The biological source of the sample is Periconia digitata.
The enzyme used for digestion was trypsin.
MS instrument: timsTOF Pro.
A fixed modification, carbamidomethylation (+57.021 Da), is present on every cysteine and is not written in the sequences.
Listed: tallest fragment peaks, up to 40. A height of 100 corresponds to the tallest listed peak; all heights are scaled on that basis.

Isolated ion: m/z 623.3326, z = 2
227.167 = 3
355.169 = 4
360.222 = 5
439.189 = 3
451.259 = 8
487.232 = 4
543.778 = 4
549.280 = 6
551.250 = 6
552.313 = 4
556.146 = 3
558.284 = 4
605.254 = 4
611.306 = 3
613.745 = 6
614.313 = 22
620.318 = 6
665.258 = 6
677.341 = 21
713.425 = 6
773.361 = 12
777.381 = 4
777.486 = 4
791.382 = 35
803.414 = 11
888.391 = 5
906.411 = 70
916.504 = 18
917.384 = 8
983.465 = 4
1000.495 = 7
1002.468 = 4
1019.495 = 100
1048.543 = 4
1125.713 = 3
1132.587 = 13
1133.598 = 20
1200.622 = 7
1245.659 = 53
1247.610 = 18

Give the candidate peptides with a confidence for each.
LLLDNGASTDVK
Chance of being right: 99%

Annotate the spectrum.
y5 (549.280), y11-17^2 (558.284), y6 (620.318), y7 (677.341), y8-18 (773.361), y8 (791.382), y9-18 (888.391), y9 (906.411), b10-17 (983.465), b10 (1000.495), y10-17 (1002.468), y10 (1019.495), y11 (1132.587), prec (1245.659)